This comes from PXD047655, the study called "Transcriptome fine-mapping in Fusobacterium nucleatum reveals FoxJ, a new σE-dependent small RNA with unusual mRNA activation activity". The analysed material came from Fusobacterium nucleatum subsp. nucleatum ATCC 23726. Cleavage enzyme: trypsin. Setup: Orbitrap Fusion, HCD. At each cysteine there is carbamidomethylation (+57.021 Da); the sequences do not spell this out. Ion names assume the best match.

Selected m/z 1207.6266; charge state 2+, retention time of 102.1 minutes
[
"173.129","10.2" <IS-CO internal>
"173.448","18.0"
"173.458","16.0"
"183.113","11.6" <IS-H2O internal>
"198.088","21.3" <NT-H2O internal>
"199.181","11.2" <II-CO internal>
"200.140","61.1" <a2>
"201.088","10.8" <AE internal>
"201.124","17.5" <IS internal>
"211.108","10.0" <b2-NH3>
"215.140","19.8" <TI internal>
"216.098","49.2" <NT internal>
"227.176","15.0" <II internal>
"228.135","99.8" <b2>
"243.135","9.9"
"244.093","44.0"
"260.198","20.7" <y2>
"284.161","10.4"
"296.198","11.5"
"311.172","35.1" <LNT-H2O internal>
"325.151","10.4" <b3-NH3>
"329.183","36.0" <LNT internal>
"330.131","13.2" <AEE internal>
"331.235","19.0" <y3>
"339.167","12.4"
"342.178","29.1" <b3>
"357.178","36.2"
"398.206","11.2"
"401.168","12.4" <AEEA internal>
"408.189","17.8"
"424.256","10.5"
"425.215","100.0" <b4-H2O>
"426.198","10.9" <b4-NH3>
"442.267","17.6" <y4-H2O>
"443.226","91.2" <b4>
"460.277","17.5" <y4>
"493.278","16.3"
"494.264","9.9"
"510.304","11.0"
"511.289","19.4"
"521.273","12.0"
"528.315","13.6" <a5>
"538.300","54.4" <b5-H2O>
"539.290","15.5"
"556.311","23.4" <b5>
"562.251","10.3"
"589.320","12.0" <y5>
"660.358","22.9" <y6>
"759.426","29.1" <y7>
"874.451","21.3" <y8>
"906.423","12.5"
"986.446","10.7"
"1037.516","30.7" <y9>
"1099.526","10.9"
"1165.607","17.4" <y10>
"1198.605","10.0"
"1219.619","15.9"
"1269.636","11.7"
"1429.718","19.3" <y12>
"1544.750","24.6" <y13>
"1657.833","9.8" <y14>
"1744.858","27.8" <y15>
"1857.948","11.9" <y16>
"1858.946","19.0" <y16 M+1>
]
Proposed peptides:
1) NLNTIISIDTYKYDVAEEAIK isolated at M+1 [probable, 90%]
PTMs: none; Elemental formula: C108H173N25O37; Calculated mass: 2412.2424 Da; Share of listed intensity explained: 75%; Bonds covered: 17 of 20; Neutral mass: 2413.239 Da (M+1 peak); Stretches of unproven order: N1-L2, T10-Y11, I20-K21